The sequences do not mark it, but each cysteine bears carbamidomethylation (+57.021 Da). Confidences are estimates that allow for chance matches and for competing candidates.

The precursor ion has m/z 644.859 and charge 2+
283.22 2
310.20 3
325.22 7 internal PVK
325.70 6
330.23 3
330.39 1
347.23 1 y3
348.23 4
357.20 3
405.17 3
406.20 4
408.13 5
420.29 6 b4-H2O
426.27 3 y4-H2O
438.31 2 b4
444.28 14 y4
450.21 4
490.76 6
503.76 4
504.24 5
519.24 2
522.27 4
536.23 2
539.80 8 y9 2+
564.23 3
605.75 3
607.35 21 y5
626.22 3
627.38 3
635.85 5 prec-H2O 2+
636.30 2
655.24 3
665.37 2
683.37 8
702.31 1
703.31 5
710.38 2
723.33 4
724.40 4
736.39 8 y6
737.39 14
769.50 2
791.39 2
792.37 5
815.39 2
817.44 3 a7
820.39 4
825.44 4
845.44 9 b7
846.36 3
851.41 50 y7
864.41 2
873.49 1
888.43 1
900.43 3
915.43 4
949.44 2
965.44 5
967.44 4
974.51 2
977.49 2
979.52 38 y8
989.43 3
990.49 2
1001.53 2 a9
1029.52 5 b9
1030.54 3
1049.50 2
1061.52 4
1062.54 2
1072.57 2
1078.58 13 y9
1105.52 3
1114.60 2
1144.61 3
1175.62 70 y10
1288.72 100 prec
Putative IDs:
* LPVKN(+0.98)EYPSIK | very strong, 99%
Modifications: deamidation on N5 | Calculated mass: 1287.7075 Da | Explained intensity: 65% | Bonds covered: 9 of 10 | Source protein: NPC intracellular cholesterol transporter 2 (Npc2, Q9Z0J0) | Position in protein: 113-123 | Taxon: Mus musculus | Order not shown by the fragments: I10-K11

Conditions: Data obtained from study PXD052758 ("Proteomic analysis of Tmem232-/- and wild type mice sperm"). The sample analysed here came from Mus musculus. Experimental condition: material: sperm from caudal epididymis; time: 8 weeks old; multiplexed genotypes: Tmem232 knockout and wild type. Digestion protease: trypsin. Instrument | timsTOF Pro. Fragment m/z values are singly charged equivalents where a charge could be assigned, and as recorded otherwise.